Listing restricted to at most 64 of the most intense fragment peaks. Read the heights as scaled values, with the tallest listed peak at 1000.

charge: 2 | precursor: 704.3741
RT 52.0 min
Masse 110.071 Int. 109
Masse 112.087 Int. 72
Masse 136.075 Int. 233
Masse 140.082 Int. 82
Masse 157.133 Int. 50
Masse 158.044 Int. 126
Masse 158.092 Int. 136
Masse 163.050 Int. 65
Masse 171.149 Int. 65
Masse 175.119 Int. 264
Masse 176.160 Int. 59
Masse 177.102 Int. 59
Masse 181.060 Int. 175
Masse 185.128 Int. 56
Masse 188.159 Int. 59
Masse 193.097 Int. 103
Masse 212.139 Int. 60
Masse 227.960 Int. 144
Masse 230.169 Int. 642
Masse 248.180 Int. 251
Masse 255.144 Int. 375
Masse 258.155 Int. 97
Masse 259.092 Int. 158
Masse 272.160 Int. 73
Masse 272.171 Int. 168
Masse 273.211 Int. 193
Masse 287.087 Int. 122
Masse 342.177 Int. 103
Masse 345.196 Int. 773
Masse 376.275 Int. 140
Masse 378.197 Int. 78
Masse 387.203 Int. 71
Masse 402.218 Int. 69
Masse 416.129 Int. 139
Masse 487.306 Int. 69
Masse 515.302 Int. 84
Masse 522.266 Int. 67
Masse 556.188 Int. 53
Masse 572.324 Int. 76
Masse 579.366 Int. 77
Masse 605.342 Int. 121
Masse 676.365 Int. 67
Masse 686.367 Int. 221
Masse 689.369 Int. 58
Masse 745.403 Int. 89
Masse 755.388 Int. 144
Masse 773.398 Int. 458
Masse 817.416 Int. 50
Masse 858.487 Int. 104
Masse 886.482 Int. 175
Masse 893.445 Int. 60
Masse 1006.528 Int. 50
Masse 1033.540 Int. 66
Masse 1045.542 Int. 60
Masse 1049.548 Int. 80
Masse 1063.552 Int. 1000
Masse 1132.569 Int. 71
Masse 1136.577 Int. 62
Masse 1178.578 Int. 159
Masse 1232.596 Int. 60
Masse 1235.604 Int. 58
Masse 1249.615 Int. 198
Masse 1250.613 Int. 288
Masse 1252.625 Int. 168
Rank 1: [TMT6plex]-N[Deamidated]GLGNSIYSPR
Assignment confidence: near certain
Error: -1.4 ppm | Matched intensity: 58% | From protein: AT02348p (UQCR-C2, Q9VV75) | Protein positions: 175-185 | Residues the ladder does not order: none
Interpreted peaks:
Masse 110.071 Int. 109 [?]
Masse 112.087 Int. 72 [Imm-R-NH3]
Masse 136.075 Int. 233 [Imm-Y]
Masse 140.082 Int. 82 [?]
Masse 157.133 Int. 50 [?]
Masse 158.044 Int. 126 [?]
Masse 158.092 Int. 136 [y1-NH3]
Masse 163.050 Int. 65 [?]
Masse 171.149 Int. 65 [?]
Masse 175.119 Int. 264 [y1]
Masse 176.160 Int. 59 [?]
Masse 177.102 Int. 59 [?]
Masse 181.060 Int. 175 [?]
Masse 185.128 Int. 56 [?]
Masse 188.159 Int. 59 [?]
Masse 193.097 Int. 103 [?]
Masse 212.139 Int. 60 [?]
Masse 227.960 Int. 144 [?]
Masse 230.169 Int. 642 [cleaved tag]
Masse 248.180 Int. 251 [?]
Masse 255.144 Int. 375 [y2-NH3]
Masse 258.155 Int. 97 [?]
Masse 259.092 Int. 158 [?]
Masse 272.160 Int. 73 [?]
Masse 272.171 Int. 168 [y2]
Masse 273.211 Int. 193 [?]
Masse 287.087 Int. 122 [?]
Masse 342.177 Int. 103 [y3-NH3]
Masse 345.196 Int. 773 [b1]
Masse 376.275 Int. 140 [?]
Masse 378.197 Int. 78 [?]
Masse 387.203 Int. 71 [?]
Masse 402.218 Int. 69 [b2]
Masse 416.129 Int. 139 [?]
Masse 487.306 Int. 69 [a3]
Masse 515.302 Int. 84 [b3]
Masse 522.266 Int. 67 [y4]
Masse 556.188 Int. 53 [?]
Masse 572.324 Int. 76 [b4]
Masse 579.366 Int. 77 [?]
Masse 605.342 Int. 121 [?]
Masse 676.365 Int. 67 [?]
Masse 686.367 Int. 221 [b5]
Masse 689.369 Int. 58 [?]
Masse 745.403 Int. 89 [a6]
Masse 755.388 Int. 144 [b6-H2O]
Masse 773.398 Int. 458 [b6]
Masse 817.416 Int. 50 [?]
Masse 858.487 Int. 104 [a7]
Masse 886.482 Int. 175 [b7]
Masse 893.445 Int. 60 [y8]
Masse 1006.528 Int. 50 [y9]
Masse 1033.540 Int. 66 [?]
Masse 1045.542 Int. 60 [y10-H2O]
Masse 1049.548 Int. 80 [b8]
Masse 1063.552 Int. 1000 [y10]
Masse 1132.569 Int. 71 [?]
Masse 1136.577 Int. 62 [b9]
Masse 1178.578 Int. 159 [?]
Masse 1232.596 Int. 60 [?]
Masse 1235.604 Int. 58 [?]
Masse 1249.615 Int. 198 [?]
Masse 1250.613 Int. 288 [?]
Masse 1252.625 Int. 168 [?]

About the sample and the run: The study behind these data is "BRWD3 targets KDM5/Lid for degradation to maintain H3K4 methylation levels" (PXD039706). Species of origin: Drosophila melanogaster. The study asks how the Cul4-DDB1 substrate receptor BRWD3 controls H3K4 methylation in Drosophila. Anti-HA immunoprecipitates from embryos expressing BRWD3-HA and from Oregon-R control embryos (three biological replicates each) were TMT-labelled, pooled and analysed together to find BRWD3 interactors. Digest: trypsin. Acquisition details: instrument Orbitrap Fusion, fragmentation HCD.